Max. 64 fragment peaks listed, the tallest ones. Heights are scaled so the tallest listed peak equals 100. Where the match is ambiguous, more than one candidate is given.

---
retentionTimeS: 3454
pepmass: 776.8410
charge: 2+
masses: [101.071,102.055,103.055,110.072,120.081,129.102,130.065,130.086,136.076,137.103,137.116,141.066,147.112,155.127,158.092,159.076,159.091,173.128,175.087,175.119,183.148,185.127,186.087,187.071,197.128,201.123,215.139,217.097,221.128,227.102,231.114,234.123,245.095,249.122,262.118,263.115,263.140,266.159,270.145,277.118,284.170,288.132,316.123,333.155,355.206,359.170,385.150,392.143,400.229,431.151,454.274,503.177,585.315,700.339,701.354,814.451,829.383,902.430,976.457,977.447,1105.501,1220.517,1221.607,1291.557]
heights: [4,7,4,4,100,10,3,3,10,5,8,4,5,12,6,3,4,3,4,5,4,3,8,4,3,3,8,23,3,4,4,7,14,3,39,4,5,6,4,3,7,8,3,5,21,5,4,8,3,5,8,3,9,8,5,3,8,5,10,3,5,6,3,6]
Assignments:
ion	m/z
F immonium	120.081
b2	262.118
y3	355.206
b2-17	245.095
y1	155.127
y8	976.457
y5	585.315
y7	829.383
y4	454.274
y6	700.339
int NA	186.087
int DEF	392.143
y1-18	137.116
E immonium	102.055
y2	284.170
a2	234.123
y11	1291.557
y2-18	266.159
y10	1220.517
int NA-28	158.092
b3	333.155
y9	1105.501
b4-17	431.151
int AD	187.071
int MV	231.114
int EF	277.118
int EF-28	249.122
int AD-28	159.076
Hits:
1. FNADEFEDMVAEK[Label:13C(6)15N(2)], 99%
Mods: a heavy SILAC label on K13; Elemental formula: C61[13C]6H97N13[15N]2O25S; Matched intensity: 65%; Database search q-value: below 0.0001; Protein's organism: Homo sapiens

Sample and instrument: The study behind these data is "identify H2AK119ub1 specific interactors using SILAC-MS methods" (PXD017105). Derived from Homo sapiens. Sample details: strain: HEK293T; material: nuclear extract pull-down; extract: mononucleosome pull-down, in-gel digest; bait: H2AK119ub1 mononucleosome and unmodified H2A mononucleosome mixed. The proteins had been digested by trypsin. Spectra were acquired by HCD fragmentation; the instrument was Q Exactive.